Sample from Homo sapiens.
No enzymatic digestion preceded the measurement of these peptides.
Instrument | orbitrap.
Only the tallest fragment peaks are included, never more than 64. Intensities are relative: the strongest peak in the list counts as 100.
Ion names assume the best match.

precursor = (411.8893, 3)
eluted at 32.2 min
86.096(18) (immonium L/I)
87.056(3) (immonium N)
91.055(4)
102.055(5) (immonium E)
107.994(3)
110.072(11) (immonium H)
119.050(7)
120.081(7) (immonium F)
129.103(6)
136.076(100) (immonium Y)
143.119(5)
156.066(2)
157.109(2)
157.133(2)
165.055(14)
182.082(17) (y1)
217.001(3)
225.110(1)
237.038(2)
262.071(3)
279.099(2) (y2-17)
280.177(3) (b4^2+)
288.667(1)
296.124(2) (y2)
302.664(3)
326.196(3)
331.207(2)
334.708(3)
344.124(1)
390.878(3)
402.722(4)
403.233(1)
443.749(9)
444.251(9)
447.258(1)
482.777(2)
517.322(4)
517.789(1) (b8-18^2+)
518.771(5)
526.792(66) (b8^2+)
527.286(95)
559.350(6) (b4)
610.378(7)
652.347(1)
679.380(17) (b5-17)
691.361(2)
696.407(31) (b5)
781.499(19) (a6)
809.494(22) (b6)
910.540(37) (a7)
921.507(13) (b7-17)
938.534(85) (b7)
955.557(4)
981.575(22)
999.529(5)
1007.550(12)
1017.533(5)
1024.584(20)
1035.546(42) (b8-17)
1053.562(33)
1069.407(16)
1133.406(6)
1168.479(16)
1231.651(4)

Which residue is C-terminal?
Tyrosine, written Y.

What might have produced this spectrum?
{"RVFRHLENY": 0.99}